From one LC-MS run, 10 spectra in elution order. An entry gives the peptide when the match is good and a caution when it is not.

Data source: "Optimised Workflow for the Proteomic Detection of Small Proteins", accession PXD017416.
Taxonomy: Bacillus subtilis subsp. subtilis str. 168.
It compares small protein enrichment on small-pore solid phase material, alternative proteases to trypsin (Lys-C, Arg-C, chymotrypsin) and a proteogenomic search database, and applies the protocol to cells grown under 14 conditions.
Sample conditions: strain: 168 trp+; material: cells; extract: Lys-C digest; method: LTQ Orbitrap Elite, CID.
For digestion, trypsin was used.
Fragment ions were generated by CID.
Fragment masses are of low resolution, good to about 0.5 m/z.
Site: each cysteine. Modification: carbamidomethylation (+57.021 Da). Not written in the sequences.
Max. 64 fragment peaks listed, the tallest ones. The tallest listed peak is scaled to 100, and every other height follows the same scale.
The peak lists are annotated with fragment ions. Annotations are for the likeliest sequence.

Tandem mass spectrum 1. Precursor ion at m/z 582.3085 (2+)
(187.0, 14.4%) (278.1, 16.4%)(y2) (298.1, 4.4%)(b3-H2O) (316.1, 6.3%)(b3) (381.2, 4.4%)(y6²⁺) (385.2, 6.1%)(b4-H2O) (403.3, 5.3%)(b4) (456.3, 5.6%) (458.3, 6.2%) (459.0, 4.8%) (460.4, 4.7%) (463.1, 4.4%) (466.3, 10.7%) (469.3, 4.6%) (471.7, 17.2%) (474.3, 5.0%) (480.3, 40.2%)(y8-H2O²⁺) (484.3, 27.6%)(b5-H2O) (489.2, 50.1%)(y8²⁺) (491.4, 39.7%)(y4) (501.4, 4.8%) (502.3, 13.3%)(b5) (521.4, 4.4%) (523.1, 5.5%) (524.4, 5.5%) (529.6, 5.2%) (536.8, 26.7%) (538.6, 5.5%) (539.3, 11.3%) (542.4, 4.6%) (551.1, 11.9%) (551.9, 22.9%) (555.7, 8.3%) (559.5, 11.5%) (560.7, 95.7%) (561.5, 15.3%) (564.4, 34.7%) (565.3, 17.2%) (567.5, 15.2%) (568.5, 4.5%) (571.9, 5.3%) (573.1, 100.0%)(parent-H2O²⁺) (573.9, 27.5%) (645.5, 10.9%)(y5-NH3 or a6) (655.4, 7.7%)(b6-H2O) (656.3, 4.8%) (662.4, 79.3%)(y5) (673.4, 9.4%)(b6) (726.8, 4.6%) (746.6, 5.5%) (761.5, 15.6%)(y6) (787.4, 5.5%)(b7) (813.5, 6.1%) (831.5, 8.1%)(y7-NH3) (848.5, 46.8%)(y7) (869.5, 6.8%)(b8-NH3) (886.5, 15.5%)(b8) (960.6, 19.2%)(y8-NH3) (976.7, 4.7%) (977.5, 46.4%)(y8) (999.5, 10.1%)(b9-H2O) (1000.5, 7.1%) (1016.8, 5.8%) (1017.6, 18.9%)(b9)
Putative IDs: {"SVESVK(+43.01)NVMK": 0.90}
PTMs: carbamylation on K6
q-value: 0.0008
Source protein: Malate dehydrogenase (mdh, P49814)

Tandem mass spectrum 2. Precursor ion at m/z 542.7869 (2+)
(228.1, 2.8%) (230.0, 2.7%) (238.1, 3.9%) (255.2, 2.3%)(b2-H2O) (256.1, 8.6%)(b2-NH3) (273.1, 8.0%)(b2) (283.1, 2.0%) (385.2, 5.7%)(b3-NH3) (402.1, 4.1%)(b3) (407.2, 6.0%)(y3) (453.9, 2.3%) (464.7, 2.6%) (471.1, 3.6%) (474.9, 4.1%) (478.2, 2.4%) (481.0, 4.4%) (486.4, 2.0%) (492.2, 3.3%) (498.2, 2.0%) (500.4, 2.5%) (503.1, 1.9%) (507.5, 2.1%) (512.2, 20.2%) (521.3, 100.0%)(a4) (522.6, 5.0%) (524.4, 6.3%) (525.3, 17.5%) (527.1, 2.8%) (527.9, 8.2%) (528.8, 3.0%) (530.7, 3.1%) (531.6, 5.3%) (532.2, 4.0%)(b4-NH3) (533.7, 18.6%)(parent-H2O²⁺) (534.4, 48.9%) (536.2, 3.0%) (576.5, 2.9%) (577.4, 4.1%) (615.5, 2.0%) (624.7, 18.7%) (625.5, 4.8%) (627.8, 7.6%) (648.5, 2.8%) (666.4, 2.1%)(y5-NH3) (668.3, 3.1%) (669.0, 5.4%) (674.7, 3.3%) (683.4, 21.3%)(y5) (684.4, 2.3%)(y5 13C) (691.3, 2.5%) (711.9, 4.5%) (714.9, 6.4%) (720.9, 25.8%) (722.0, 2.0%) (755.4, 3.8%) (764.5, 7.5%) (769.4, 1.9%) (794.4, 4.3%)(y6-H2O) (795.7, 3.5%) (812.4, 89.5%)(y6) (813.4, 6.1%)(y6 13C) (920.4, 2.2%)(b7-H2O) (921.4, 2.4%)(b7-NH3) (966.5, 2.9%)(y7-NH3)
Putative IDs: {"TK(+43.01)EFEFLK": 0.75, "(+43.01)-TKEFEFLK": 0.15}
Source protein: 8-amino-7-oxononanoate synthase 1 (kbl, O31777)

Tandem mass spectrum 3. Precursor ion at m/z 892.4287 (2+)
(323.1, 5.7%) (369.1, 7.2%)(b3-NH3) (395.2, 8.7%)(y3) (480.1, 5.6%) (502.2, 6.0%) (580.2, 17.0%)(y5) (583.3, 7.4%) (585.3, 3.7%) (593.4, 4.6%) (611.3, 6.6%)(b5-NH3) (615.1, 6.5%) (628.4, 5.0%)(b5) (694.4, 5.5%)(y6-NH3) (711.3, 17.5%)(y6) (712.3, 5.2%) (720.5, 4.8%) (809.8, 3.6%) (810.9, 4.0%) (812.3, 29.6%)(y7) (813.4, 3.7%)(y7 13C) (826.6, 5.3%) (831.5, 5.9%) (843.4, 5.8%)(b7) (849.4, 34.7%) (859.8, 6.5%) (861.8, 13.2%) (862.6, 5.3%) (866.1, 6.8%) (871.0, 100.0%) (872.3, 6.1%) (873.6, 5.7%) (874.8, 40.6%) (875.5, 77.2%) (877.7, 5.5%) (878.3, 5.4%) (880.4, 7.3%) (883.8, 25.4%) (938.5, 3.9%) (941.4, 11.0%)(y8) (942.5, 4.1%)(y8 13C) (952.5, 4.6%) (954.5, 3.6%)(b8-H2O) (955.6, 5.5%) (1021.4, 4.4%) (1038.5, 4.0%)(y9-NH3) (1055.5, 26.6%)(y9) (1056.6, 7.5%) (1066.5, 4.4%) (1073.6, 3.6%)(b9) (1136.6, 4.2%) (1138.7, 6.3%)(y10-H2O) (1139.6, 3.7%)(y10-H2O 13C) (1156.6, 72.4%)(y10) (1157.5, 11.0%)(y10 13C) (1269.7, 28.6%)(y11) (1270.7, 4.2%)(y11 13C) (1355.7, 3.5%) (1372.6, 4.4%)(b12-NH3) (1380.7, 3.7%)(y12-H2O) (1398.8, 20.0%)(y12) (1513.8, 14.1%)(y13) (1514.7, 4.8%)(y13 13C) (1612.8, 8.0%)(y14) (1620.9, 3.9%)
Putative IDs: {"(+43.01)-KVDEITNETMGQFTK": 0.85, "something else": 0.15}
PTMs: carbamylation on the N-terminus
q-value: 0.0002
Source protein: Nucleoid-associated protein YaaK (yaaK, P24281)

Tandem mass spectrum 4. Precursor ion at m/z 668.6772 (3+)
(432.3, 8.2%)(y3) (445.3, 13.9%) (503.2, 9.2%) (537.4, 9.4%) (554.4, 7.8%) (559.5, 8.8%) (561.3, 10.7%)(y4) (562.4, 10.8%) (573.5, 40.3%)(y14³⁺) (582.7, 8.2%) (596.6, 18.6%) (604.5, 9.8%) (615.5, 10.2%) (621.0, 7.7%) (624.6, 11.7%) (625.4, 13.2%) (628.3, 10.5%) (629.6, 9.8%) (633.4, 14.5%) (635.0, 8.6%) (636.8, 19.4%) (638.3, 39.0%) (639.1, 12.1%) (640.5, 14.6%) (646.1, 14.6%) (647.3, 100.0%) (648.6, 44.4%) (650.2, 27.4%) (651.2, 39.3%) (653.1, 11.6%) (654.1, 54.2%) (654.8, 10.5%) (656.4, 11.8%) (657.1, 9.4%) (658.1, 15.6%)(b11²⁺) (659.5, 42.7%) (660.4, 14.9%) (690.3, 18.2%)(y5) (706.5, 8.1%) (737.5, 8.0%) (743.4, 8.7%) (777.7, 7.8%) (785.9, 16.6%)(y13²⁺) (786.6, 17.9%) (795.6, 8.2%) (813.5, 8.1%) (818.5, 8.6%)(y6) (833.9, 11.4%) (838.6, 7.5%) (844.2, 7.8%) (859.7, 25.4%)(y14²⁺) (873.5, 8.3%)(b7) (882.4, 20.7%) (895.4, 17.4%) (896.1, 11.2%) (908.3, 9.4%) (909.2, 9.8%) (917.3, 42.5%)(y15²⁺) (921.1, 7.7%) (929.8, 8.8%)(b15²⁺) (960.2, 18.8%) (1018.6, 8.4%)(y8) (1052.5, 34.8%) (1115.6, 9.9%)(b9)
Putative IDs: {"(+43.01)-QDFGLRIIEAQEEERK": 0.90}
PTMs: carbamylation on the N-terminus
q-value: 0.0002
Source protein: Signal transduction histidine-protein kinase/phosphatase DegS (degS, P13799)

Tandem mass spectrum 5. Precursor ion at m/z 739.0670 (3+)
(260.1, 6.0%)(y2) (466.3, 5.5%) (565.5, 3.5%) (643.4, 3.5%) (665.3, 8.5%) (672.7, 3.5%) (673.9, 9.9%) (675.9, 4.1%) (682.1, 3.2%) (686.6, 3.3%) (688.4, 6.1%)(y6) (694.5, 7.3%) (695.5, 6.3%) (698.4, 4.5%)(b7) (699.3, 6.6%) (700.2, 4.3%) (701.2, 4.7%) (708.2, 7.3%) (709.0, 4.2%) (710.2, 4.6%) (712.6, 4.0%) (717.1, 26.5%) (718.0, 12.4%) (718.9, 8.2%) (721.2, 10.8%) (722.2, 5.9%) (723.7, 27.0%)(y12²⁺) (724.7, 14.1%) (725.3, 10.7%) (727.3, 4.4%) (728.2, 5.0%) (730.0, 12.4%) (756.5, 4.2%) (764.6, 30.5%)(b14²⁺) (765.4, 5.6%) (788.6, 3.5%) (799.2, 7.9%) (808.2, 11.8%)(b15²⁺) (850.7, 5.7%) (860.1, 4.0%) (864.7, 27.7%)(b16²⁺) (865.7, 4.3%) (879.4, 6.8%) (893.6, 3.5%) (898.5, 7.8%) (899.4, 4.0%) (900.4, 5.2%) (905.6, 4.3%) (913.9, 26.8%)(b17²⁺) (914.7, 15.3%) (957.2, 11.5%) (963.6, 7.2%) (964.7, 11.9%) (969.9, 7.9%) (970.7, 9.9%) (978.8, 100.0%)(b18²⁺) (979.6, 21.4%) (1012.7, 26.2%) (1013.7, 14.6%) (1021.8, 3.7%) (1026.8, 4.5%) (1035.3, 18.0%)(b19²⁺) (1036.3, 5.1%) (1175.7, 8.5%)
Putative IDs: {"(+43.01)-GAARSVLARELNMDSIVEIK": 0.30, "something else": 0.70}

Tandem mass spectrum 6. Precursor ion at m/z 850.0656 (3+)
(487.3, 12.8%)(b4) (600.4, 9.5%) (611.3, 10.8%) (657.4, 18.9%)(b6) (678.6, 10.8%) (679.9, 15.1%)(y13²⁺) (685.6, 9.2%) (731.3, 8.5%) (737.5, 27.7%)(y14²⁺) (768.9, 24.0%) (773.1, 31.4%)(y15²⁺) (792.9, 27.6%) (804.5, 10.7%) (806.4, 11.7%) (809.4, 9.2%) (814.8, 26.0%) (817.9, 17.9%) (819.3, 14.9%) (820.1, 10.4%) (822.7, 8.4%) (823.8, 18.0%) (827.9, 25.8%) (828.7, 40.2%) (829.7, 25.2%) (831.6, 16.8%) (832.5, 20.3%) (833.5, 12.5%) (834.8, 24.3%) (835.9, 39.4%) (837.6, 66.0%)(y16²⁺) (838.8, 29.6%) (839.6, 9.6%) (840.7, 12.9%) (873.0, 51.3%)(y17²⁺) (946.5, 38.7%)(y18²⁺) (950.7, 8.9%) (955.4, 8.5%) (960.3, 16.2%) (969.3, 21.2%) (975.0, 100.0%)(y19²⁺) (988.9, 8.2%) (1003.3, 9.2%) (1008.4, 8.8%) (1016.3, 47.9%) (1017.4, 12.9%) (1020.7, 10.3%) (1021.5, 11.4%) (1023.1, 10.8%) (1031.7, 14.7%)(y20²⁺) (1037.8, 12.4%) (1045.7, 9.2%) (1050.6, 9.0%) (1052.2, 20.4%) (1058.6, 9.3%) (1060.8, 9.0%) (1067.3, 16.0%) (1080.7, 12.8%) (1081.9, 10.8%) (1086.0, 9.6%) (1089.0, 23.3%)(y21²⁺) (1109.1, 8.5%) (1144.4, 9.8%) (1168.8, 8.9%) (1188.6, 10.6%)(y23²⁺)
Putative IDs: {"(+43.01)-EAQDLGFAEADPTSDVEGLDAARK": 0.35, "something else": 0.65}

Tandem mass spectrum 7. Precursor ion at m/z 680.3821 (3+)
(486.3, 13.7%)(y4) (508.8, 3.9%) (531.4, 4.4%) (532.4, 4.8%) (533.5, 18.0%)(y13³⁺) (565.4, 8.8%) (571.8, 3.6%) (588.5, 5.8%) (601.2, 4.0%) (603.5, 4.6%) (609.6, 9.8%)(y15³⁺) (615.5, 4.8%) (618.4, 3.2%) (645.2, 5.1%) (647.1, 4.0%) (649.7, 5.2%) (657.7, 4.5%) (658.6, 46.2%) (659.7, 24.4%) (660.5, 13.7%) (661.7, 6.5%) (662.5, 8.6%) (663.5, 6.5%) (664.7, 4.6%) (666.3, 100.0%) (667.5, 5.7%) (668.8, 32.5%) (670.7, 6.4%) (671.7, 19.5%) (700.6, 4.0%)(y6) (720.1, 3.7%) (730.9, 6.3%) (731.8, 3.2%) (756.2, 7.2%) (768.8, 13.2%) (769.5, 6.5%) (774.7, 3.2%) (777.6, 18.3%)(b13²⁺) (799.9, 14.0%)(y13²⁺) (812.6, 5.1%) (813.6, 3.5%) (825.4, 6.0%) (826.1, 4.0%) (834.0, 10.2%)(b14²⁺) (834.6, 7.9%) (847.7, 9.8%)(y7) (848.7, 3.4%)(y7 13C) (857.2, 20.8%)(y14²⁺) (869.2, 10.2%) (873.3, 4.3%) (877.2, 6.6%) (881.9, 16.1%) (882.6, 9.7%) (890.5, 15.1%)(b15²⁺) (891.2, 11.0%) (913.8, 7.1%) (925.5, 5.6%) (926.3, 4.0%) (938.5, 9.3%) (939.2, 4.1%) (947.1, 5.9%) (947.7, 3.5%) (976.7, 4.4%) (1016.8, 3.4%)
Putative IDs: {"(+43.01)-GLIDHKREAEFVDLLIK": 0.80, "something else": 0.20}

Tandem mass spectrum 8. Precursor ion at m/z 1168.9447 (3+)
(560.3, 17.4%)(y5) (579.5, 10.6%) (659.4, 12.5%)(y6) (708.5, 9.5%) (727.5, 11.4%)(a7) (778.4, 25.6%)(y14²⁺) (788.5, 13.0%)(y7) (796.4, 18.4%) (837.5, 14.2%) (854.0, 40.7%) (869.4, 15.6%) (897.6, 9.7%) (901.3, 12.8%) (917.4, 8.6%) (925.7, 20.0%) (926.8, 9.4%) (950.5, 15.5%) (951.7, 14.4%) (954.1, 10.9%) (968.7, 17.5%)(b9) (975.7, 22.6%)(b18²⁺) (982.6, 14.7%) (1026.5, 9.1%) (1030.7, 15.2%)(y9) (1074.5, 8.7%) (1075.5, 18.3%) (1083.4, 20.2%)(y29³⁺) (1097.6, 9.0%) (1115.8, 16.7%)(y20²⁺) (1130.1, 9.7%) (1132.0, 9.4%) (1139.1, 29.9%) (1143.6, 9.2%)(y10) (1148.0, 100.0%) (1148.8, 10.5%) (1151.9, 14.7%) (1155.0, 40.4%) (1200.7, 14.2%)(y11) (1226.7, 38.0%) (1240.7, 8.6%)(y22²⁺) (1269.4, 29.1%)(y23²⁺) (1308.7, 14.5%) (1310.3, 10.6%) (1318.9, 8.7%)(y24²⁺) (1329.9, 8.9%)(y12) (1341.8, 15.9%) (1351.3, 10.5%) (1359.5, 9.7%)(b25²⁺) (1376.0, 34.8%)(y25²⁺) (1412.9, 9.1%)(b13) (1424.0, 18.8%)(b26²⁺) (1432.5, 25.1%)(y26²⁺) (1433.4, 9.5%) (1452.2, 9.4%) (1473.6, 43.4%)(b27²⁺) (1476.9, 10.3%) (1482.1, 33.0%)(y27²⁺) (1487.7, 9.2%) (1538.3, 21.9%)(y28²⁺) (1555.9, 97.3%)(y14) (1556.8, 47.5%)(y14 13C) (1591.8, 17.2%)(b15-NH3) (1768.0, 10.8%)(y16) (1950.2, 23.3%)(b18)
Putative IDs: {"SGNK(+43.01)LVLNVGYSHPVEIVPEEGIEIEVPSQTK": 0.70, "(+43.01)-SGNKLVLNVGYSHPVEIVPEEGIEIEVPSQTK": 0.15, "something else": 0.15}
Source protein: Large ribosomal subunit protein uL6 (rplF, P46898)

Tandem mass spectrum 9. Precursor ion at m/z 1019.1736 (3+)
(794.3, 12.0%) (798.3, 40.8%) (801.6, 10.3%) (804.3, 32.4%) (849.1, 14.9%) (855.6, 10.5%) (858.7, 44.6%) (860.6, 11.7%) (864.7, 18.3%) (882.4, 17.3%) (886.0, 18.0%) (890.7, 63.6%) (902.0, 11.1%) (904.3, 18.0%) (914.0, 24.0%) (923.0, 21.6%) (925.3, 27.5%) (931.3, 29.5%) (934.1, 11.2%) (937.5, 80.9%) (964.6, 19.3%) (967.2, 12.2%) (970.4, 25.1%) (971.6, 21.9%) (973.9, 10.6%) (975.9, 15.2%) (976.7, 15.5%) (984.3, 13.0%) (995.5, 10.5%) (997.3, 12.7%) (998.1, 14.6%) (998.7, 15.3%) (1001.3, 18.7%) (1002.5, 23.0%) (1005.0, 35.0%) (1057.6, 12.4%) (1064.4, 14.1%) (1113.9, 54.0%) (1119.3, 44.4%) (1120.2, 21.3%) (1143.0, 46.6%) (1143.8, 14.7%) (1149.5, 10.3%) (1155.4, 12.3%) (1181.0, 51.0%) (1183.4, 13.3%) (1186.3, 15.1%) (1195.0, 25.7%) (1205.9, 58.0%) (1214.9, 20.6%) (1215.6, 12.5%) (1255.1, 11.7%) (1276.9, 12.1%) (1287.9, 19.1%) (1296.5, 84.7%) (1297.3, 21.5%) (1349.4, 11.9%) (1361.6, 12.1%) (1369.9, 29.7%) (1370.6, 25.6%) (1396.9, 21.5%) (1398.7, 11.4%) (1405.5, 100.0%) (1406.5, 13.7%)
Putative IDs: no confident match

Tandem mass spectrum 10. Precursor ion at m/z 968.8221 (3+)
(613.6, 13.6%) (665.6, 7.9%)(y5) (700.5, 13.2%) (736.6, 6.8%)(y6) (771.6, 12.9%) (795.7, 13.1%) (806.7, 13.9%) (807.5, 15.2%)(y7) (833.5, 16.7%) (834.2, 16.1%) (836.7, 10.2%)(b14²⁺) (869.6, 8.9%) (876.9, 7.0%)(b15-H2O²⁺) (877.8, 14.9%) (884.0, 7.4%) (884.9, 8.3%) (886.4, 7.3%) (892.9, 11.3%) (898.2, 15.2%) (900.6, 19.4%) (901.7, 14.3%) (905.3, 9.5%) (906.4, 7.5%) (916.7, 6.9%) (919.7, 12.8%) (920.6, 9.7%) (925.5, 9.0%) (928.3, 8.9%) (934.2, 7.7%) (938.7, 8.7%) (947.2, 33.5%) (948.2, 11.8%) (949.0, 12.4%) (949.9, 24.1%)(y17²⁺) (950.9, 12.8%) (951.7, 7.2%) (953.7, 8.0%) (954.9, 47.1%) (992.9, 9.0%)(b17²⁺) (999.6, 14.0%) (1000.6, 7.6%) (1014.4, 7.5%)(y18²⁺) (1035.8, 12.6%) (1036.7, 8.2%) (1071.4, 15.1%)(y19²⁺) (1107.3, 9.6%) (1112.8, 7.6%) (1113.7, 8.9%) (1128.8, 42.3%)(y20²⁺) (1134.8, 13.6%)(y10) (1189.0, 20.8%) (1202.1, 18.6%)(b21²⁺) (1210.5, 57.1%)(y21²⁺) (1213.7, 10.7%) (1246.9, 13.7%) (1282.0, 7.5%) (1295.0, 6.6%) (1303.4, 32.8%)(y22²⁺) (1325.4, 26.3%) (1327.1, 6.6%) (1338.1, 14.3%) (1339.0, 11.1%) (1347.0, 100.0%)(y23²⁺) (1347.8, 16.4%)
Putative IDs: {"VISWYDNESGYSNRVVDLAAYIAK(+43.01)K": 0.75, "VISWYDNESGYSNRVVDLAAYIAKK(+43.01)": 0.10, "something else": 0.15}
Source protein: Glyceraldehyde-3-phosphate dehydrogenase 1 (gapA, P09124)